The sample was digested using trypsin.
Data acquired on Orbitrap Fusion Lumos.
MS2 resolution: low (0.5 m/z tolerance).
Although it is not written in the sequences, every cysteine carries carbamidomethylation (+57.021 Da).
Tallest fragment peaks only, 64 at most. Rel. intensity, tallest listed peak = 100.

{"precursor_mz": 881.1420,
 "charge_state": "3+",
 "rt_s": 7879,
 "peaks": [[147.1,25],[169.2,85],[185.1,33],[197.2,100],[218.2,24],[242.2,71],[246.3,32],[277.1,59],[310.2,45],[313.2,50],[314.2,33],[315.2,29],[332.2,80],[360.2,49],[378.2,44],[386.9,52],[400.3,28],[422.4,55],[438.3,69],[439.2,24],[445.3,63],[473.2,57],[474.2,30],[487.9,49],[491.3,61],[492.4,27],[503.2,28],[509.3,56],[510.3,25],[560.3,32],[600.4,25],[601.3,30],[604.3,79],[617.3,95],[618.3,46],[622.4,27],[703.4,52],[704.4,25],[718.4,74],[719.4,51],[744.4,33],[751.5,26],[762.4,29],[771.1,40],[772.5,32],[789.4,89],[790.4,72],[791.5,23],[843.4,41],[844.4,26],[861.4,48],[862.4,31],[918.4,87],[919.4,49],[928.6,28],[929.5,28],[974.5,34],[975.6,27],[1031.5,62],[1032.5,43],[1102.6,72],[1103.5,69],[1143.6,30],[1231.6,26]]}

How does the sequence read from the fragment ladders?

The precursor ion at m/z 881.1420 carries charge 3+, so its neutral mass is 2640.404 Da.

y series, read from the C-terminus, beginning at water plus a proton (19.018):
y1 147.1: +128.1 = K/Q
y2 218.2: +71.1 = A
y3 332.2: +114.0 = N
y4 445.3: +113.1 = L/I
y5 560.3: +115.0 = D
y6 617.3: +57.0 = G
y7 718.4: +101.1 = T
y8 789.4: +71.0 = A
y9 918.4: +129.0 = E
y10 1031.5: +113.1 = L/I
From the end of the y ladder to the whole peptide (MH+): 1609.9 = a stretch that the mass alone does not identify

Here is the b series, read from the N-terminus and starting from a proton (1.007):
b2 277.1: +276.1 = perhaps E + F, or E + M(+15.99), or L/I + Y (order unknown)
b3 378.2: +101.1 = T
b4 491.3: +113.1 = L/I
b5 604.3: +113.0 = L/I
b6 703.4: +99.1 = V
b8 861.4: +158.0 = perhaps A + S, or G + T (order unknown)
b9 974.5: +113.1 = L/I

Between the cleavages of b 974.5 and y 1031.5, by the precursor mass: 636.4 = a stretch that the mass alone does not identify

Sequence with mass gaps: [276.1 Da]TLLV[158.0 Da]L[636.4 Da]LEATGDLNA(K/Q). Leu and Ile weigh the same, so both are written L.

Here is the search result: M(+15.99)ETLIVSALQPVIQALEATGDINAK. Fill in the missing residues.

Gap 276.1 -> M(+15.99)E (276.078)
Gap 158.0 -> SA (158.069)
Gap 636.4 -> QPVIQA (636.360)
Whole peptide: calculated 2640.404 Da, measured 2640.404.

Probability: 99%
Assigned peaks:
147.1 → y1
218.2 → y2
332.2 → y3
445.3 → y4
560.3 → y5
617.3 → y6
718.4 → y7
789.4 → y8
918.4 → y9
1031.5 → y10
277.1 → b2
378.2 → b3
491.3 → b4
604.3 → b5
703.4 → b6
861.4 → b8
974.5 → b9
473.2 → b4-H2O
843.4 → b8-H2O
762.4 → a7
600.4 → b11(2+) or y6-NH3
1102.6 → y11 or b10
492.4 → b4+i
618.3 → y6+i
704.4 → b6+i
844.4 → b8-H2O+i
862.4 → b8+i
919.4 → y9+i
975.6 → b9+i
1032.5 → y10+i